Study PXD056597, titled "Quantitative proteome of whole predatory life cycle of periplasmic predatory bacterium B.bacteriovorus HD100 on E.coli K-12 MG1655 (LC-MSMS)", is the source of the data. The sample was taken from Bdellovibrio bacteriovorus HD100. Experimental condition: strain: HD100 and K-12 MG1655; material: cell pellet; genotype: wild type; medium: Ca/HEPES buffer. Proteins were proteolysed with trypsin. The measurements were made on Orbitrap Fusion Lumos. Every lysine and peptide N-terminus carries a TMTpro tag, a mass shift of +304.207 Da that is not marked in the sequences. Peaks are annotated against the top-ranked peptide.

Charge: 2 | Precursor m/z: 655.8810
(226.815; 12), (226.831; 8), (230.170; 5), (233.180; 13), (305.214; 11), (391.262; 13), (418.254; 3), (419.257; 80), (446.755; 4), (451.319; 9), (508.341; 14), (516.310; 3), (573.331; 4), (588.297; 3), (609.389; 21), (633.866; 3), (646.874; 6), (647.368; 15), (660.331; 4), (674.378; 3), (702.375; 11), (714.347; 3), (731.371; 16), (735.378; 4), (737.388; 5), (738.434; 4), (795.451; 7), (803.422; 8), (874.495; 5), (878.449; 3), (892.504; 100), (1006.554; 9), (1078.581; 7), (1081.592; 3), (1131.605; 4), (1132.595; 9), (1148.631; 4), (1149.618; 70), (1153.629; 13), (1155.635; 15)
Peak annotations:
- y1, 451.319
- y2, 508.341
- y3, 609.389
- y4, 738.434
- y5, 795.451
- y6, 892.504
- y6^2+, 446.755
- b1, 419.257
- b2, 516.310
- b3, 573.331
- b4, 702.375
- b5, 803.422
- y6-H2O, 874.495
- a1, 391.262
- a4, 674.378
- p-H2O^2+, 646.874
- p-NH3^2+, 647.368
- intact tag, 305.214
Likeliest peptide: NPGETGK
ID confidence: secure, 99%
Calculated mass: 1309.7487 Da
Bonds covered: 6 of 6
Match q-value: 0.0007
From protein: Serine protease/subtilase (Bd1283, Q6MNH2)
Location: 128-134
Stretches of unproven order: none